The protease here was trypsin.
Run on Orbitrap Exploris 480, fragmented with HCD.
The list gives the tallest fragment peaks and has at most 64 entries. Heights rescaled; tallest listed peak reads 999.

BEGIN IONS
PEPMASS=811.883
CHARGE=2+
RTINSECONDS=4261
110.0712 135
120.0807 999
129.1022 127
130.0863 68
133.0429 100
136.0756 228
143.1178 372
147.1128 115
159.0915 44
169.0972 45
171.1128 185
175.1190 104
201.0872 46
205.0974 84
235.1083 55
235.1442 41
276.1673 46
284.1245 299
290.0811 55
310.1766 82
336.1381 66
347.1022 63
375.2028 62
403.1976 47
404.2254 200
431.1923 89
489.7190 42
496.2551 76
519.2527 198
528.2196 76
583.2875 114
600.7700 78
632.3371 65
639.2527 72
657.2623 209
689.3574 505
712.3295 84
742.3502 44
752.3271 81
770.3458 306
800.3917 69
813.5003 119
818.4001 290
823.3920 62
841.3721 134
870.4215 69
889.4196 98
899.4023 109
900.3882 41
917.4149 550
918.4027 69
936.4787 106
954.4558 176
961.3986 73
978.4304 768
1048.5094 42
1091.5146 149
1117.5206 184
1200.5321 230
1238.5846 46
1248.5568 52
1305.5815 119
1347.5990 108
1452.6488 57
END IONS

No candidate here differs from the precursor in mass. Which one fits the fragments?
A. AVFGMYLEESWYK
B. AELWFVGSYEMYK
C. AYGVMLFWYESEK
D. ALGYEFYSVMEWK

Best fit: A
Matched b and y ion counts: 13 for A, 3 for B, 4 for C and 1 for D.

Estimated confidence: high
Marked peaks: y1 147.1128, y2 310.1766, y3 496.2551, y4 583.2875, y5 712.3295, y6 841.3721, y7 954.4558, y8 1117.5206, y9 1248.5568, y10 1305.5815, y11 1452.6488, b2 171.1128, b4 375.2028, y1-H2O 129.1022, y1-NH3 130.0863, a2 143.1178, internal FGM 336.1381, Imm-F 120.0807, Imm-Y 136.0756, Imm-W 159.0915